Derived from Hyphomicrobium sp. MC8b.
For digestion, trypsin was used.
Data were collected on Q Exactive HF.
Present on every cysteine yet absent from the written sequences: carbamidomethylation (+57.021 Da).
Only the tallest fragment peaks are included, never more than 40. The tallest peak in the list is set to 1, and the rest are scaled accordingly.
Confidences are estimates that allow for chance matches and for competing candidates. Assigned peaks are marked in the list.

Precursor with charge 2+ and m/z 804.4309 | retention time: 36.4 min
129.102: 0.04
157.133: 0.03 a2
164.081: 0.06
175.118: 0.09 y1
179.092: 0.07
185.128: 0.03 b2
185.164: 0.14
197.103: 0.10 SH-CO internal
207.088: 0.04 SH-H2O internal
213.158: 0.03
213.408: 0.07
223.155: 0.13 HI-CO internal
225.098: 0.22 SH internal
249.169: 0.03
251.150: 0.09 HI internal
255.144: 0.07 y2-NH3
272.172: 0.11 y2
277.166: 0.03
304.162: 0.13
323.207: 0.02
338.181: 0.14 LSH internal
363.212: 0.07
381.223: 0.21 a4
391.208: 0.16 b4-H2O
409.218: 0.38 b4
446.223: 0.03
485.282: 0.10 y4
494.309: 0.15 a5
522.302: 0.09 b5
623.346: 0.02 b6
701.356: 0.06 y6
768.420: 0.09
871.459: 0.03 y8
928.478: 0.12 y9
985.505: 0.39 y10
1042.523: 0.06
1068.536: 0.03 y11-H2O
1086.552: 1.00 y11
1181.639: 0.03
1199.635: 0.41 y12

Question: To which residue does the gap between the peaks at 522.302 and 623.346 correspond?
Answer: Observed difference: 101.044. Matching residue: threonine (T). Residue mass: 101.048.

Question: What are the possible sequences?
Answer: ALSHITGGGLSENVPR
Match confidence: confident, 99%

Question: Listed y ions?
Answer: y1, y2, y4, y6, y8, y9, y10, y11 and y12.

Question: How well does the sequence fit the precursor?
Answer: The calculated value is m/z 804.4286, and the resulting error is +2.8 ppm.

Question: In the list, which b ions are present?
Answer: b2, b4, b5 and b6.